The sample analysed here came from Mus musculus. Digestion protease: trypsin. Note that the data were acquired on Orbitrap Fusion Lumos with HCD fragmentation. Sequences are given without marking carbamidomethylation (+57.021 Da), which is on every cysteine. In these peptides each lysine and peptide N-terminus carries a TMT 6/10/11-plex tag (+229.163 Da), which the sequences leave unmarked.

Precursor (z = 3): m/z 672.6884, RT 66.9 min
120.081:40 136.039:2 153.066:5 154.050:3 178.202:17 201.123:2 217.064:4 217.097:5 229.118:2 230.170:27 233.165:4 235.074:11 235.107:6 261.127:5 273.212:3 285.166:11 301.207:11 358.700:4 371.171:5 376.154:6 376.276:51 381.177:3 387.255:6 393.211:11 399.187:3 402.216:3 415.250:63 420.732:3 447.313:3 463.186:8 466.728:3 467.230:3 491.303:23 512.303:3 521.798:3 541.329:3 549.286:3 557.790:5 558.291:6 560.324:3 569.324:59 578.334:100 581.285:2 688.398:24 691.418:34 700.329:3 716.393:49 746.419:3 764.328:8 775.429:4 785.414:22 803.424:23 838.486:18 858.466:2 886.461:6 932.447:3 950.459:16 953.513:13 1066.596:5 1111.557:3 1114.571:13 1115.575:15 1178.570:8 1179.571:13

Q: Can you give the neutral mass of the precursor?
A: (m/z − 1.00728) × 3 = 2015.043 Da.

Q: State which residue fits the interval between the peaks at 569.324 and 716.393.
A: The spacing comes out at 147.069. That corresponds to phenylalanine (F), residue mass 147.068.

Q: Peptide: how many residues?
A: 14 residues long.

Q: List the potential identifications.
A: ANPGFSM[+15.9949]LDFLSDK (confident)

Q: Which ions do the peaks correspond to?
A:
- 578.334: y3
- 415.250: b2
- 569.324: b4
- 376.276: y1
- 716.393: b5
- 120.081: Imm-F
- 691.418: y4
- 230.170: tag ion
- 688.398: a5
- 491.303: y2
- 803.424: b6
- 785.414: b6-H2O
- 838.486: y5
- 950.459: b7
- 1115.575: b9-CH4SO iso1
- 953.513: y6
- 1114.571: b9-CH4SO
- 301.207: b1
- 235.074: internal-SM[+15.9949]
- 463.186: internal-SM[+15.9949]LD
- 1178.570: b9
- 886.461: b7-CH4SO
- 387.255: a2
- 376.154: internal-M[+15.9949]LD
- 235.107: internal-FS
- 261.127: internal-M[+15.9949]L
- 217.097: internal-FS-H2O
- 1066.596: y7
- 775.429: a6
- 217.064: internal-SM[+15.9949]-H2O
- 560.324: y3-H2O
- 273.212: a1
- 512.303: b3
- 541.329: a4
- 932.447: b7-H2O
- 201.123: internal-LS
- 229.118: internal-LD

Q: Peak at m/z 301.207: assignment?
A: Ion: b1. m/z: 301.207. Corresponds to the first residue (A), charge 1+.

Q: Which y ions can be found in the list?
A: y1, y2, y3, y4, y5, y6 and y7.

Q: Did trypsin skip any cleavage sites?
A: None were missed.